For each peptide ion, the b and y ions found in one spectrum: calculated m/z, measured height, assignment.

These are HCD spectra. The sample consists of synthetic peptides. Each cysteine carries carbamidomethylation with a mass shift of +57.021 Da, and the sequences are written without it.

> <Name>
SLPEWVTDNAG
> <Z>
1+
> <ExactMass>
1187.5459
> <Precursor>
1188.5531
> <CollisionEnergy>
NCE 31
201.123 [18] = b2, 298.176 [16] = b3, 427.219 [42] = b4, 613.298 [100] = b5, 712.366 [34] = b6, 762.342 [24] = y7
988.437 [63] = y9

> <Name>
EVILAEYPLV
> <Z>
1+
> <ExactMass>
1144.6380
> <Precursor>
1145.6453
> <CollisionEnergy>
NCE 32
229.118 [61] = b2, 231.170 [13] = y2, 328.223 [93] = y3, 342.202 [100] = b3, 455.286 [49] = b4, 491.286 [60] = y4
526.324 [66] = b5, 655.366 [51] = b6, 818.429 [10] = b7

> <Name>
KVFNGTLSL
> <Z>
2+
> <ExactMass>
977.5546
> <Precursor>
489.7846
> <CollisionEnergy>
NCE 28
132.102 [63] = y1, 219.134 [100] = y2, 228.171 [4] = b2, 324.179 [5] = b6++, 332.218 [4] = y3, 375.239 [5] = b3
424.237 [10] = b8++, 490.287 [5] = y5, 546.303 [4] = b5, 604.330 [2] = y6, 647.351 [29] = b6, 751.398 [2] = y7
760.435 [69] = b7, 847.467 [41] = b8